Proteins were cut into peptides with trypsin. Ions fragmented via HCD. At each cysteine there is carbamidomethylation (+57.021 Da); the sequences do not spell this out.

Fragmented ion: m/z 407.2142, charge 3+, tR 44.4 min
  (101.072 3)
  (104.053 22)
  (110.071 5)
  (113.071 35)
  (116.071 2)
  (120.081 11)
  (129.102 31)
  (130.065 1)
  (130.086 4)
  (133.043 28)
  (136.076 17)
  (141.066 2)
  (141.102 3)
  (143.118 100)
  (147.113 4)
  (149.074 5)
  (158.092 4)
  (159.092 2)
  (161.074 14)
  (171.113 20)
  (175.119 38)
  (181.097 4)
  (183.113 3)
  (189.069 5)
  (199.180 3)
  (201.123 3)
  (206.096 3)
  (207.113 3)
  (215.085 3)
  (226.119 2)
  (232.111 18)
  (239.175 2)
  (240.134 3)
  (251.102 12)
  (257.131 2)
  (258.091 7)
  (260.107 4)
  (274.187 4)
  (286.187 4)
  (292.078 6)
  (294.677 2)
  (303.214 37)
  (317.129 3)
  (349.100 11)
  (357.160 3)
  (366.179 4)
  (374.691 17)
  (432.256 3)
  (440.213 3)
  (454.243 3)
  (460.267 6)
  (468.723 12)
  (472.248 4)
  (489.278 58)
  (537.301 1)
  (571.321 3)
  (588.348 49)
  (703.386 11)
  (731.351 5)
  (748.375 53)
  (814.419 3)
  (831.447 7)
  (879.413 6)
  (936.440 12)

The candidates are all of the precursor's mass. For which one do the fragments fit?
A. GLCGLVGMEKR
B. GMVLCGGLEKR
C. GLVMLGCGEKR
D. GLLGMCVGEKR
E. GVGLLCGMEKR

GLLGMCVGEKR, option D.

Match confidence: confident, 99%
Ion assignments:
immonium M: 104.053
immonium C(cam): 133.043
a2: 143.118
y1-NH3: 158.092
int. GM-CO: 161.074
b2: 171.113
y1: 175.119
int. GM: 189.069
int. CV-CO: 232.111
int. CV: 260.107
y2-NH3: 286.187
int. MC: 292.078
y5++: 294.677
y2: 303.214
int. CVG: 317.129
int. GMC: 349.100
y6-NH3++: 366.179
y6++: 374.691
y3: 432.256
y7++: 440.213
b5-H2O: 454.243
y8++: 468.723
y4-NH3: 472.248
y4: 489.278
y5-NH3: 571.321
y5: 588.348
b7: 731.351
y6: 748.375
y7: 879.413
y8: 936.440